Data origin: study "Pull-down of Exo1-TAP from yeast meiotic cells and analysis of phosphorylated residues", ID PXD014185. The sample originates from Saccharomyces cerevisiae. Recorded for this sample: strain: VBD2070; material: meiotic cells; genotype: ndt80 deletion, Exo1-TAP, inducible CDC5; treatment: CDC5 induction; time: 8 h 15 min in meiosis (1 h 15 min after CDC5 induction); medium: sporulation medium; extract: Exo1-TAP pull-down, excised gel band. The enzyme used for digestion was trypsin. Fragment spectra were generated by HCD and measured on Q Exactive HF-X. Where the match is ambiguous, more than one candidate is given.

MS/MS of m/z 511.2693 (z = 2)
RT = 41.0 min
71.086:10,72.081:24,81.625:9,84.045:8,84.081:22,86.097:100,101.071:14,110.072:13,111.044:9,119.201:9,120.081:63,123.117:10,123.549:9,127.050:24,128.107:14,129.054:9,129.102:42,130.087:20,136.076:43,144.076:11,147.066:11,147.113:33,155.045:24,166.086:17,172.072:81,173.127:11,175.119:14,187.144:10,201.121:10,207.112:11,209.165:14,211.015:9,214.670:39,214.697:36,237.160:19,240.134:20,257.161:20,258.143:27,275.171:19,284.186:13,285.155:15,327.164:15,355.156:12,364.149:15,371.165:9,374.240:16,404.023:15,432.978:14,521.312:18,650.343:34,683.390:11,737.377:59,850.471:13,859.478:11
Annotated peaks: y1 = 147.113, y2 = 275.171, y3 = 374.240, y4 = 521.312, y5 = 650.343, y6 = 737.377, y7 = 850.471, b2 = 172.072, b3 = 285.155, y1-H2O = 129.102, y1-NH3 = 130.087, y2-NH3 = 258.143, b2-NH3 = 155.045, b4-NH3 = 355.156, a2 = 144.076, a3 = 257.161, internal LS-CO = 173.127, internal LS = 201.121, internal SEF = 364.149, imm. V = 72.081, imm. E-H2O = 84.045, imm. K-NH3 = 84.081, imm. L/I = 86.097, imm. Q = 101.071, imm. F = 120.081
Assignment: GNLSEFVQK, very strong, 99%
Molecular formula: C45H72N12O15
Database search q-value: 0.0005
Source protein: Elongation factor 3B (HEF3, P53978)
Position in protein: 623-631
Order taken from the database: G1-N2